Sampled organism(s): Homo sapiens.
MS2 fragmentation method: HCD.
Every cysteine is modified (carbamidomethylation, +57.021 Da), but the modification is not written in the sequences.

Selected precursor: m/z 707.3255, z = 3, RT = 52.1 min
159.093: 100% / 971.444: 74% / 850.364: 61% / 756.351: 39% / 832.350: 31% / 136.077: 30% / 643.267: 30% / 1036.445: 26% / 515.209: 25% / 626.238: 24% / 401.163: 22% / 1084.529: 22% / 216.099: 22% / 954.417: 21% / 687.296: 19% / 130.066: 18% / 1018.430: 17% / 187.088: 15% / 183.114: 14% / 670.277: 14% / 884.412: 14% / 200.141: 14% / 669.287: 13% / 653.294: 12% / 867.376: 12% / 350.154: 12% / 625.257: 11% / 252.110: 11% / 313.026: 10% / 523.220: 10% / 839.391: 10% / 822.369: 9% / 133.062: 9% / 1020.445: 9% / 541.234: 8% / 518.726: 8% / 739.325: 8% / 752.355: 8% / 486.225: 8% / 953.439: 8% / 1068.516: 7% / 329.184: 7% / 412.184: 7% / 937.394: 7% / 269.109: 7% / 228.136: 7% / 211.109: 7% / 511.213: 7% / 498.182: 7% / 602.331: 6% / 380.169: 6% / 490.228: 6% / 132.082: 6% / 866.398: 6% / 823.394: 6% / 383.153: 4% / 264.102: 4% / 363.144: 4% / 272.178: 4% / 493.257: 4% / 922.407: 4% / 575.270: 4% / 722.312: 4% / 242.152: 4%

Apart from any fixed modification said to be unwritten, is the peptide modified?
No reportable modification.

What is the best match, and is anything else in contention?
QVGGSEEYWLSQIQNHMN
Estimated confidence: 0.99
Close rivals: none in contention

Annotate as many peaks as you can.
133.06 → y1
264.10 → y2
401.16 → y3
515.21 → y4
643.27 → y5
756.35 → y6
884.41 → y7
971.44 → y8
486.23 → y8++
1084.53 → y9
228.14 → b2
687.30 → b7
850.36 → b8
1036.45 → b9
383.15 → y3-H2O
498.18 → y4-NH3
626.24 → y5-NH3
739.33 → y6-NH3
867.38 → y7-NH3
953.44 → y8-H2O
954.42 → y8-NH3
211.11 → b2-NH3
412.18 → b5-NH3
541.23 → b6-NH3
669.29 → b7-H2O
670.28 → b7-NH3
832.35 → b8-H2O
1018.43 → b9-H2O
200.14 → a2
822.37 → a8
216.10 → int SQ
242.15 → int QI
252.11 → int NH
269.11 → int HM
329.18 → int LSQ
350.15 → int YW
380.17 → int QNH
493.26 → int IQNH
511.21 → int QNHM
136.08 → Imm-Y
159.09 → Imm-W

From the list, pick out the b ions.
b2, b7, b8 and b9.

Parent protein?
Activity-regulated cytoskeleton-associated protein (ARC, Q7LC44), residues 230 to 247.

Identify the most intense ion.
m/z 159.093 represents Imm-W, namely the immonium ion of tryptophan.

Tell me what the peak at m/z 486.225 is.
The ion y8++ accounts for m/z 486.225: the last 8 residues (SQIQNHMN), charge 2+.